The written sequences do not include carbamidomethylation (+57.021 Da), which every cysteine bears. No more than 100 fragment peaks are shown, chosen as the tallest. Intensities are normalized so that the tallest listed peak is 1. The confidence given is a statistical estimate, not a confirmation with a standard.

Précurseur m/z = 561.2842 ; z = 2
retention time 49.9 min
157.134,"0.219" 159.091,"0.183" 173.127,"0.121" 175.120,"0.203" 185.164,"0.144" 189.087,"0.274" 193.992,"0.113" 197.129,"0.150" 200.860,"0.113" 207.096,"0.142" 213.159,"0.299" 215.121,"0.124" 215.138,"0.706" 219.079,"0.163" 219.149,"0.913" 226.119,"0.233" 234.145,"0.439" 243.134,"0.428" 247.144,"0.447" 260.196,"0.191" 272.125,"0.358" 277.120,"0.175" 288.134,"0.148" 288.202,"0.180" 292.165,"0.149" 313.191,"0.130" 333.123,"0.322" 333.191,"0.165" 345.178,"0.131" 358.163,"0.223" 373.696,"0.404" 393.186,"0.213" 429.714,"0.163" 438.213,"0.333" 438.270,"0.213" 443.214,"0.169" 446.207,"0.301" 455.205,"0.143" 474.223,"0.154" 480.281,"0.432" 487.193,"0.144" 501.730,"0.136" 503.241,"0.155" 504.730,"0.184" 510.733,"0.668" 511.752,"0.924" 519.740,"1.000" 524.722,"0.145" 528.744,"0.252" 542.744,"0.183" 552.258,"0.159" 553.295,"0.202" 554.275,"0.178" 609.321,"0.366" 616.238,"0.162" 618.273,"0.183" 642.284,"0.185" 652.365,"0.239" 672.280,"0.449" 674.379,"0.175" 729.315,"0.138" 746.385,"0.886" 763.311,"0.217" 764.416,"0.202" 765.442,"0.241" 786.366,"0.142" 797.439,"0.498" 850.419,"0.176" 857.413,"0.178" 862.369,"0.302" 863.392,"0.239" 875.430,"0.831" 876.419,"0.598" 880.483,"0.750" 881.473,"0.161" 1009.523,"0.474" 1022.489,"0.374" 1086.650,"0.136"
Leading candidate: VFEHEYGIK - very high
Modified residues: none | Chemical formula: C53H76N12O15 | Intensity explained: 31% | Protein: Probable inorganic carbon transporter subunit DabA (dabA, O67026) | Location: 594-602 | Protein's organism: Aquifex aeolicus | Neutral mass: 1120.554 Da | Order not shown by the fragments: Y6-G7, I8-K9
Assignments: a2 at 219.149, b2 at 247.144, y2 at 260.196, y6^2 at 373.696, y7^2 at 438.213, y4 at 480.281, internal HEYG at 487.193, y8-NH3^2 at 503.241, y8^2 at 511.752, y5 at 609.321, b5 at 642.284, y6 at 746.385, y7-H2O at 857.413, b7 at 862.369, y7 at 875.430, y8 at 1022.489

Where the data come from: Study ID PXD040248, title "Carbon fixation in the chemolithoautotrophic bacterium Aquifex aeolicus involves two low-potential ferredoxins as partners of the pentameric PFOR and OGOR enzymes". The sample was taken from Aquifex aeolicus. Recorded for this sample: strain: VF5; material: cells; medium: SME mineral medium with thiosulfate under H2/CO2; time: late exponential phase; extract: total protein extract (5% SDS), S-Trap digestion. The peptides result from digestion with trypsin. The measurements used Q Exactive as the mass spectrometer and HCD for fragmentation.